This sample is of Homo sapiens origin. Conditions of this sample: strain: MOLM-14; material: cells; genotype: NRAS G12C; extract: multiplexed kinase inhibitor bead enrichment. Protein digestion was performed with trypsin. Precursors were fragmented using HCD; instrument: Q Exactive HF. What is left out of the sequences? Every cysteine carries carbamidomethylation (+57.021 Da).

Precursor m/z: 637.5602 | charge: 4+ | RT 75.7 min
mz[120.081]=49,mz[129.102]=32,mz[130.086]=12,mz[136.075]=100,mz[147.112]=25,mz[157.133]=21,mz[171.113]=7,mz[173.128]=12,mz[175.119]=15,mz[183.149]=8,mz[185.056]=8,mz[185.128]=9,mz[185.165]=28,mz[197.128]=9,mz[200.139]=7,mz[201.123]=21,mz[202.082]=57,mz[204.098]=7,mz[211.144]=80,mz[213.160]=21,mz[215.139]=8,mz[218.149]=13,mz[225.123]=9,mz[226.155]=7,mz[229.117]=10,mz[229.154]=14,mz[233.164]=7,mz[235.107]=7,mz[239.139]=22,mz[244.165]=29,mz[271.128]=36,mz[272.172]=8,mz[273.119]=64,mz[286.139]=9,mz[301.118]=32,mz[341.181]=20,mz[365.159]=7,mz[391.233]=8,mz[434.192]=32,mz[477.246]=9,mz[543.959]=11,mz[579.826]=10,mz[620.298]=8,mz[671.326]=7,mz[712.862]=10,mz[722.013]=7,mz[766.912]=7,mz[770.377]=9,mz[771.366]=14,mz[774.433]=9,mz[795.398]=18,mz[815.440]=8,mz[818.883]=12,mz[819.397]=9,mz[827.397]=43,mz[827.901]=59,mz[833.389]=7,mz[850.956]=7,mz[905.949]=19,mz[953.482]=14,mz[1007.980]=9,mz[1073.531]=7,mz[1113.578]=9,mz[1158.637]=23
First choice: SNAIFGM(ox)GVLAEHGGHPAQEHFPK
Match confidence: fairly confident, 90%
PTMs: oxidation on M7
Formula: C113H167N33O33S
Theoretical neutral mass: 2546.2125 Da
Mass error: -0.3 ppm
Bond coverage: 11 of 23
Species: Homo sapiens
Order not fixed by the main ion series: S1-N2, I4-F5, G6-M7, G8-V9, A11-E12, H13-H16, P17-H21
Ions assigned:
m/z 273.119: b3
m/z 827.901: y15^2
m/z 202.082: b2
m/z 120.081: imm(F)
m/z 129.102: y1-18
m/z 244.165: y2
m/z 147.112: y1
m/z 905.949: y17^2
m/z 953.482: y8
m/z 771.366: y14^2
m/z 130.086: y1-17
m/z 819.397: y15-17^2
m/z 477.246: y8^2
m/z 1007.980: y19^2
m/z 185.056: b2-17
m/z 391.233: y3
m/z 226.155: y2-18
m/z 671.326: y12^2